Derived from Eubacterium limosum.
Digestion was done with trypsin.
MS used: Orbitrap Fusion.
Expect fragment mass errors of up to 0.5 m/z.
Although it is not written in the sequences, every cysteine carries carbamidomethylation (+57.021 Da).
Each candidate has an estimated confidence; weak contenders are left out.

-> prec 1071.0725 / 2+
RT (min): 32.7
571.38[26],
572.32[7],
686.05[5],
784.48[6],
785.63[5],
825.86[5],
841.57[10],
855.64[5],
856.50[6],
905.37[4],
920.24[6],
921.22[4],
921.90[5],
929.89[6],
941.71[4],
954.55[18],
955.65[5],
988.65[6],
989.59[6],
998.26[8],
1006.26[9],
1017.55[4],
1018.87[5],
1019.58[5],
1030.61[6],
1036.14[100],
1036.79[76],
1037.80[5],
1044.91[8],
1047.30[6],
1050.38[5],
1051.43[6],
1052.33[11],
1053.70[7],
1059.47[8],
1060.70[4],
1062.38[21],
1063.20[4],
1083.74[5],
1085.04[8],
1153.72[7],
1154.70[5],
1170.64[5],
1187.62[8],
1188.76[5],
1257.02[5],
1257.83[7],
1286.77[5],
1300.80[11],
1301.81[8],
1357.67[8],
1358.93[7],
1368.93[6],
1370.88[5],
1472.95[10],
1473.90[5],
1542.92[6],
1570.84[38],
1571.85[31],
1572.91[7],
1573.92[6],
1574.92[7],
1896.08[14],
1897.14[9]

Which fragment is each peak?
571.38 = y5, 841.57 = y8 +GNV, 988.65 = y9 +F, 1059.47 = y10 +A, 1187.62 = y11 +Q, 1286.77 = y12 +V, 1472.95 = y14 +DA, 855.64 = b8, 954.55 = b9 +V, 1153.72 = b11 +QA, 1300.80 = b12 +F, 1570.84 = b15 +GNV, 1896.08 = b18 +PID, 1170.64 = y11-17, 1542.92 = a15, 1357.67 = b13 or y13, 1062.38 = parent-18^2, 572.32 = y5 isotope, 955.65 = b9 isotope, 1154.70 = b11 isotope, 1188.76 = y11 isotope, 1301.81 = b12 isotope, 1473.90 = y14 isotope, 1571.85 = b15 isotope, 1897.14 = b18 isotope

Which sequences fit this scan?
GIIFHTDAVQAFGNVPIDVK
P(correct): 99%
Close rivals: nothing close

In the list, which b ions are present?
b8, b9, b11, b12, b15 and b18.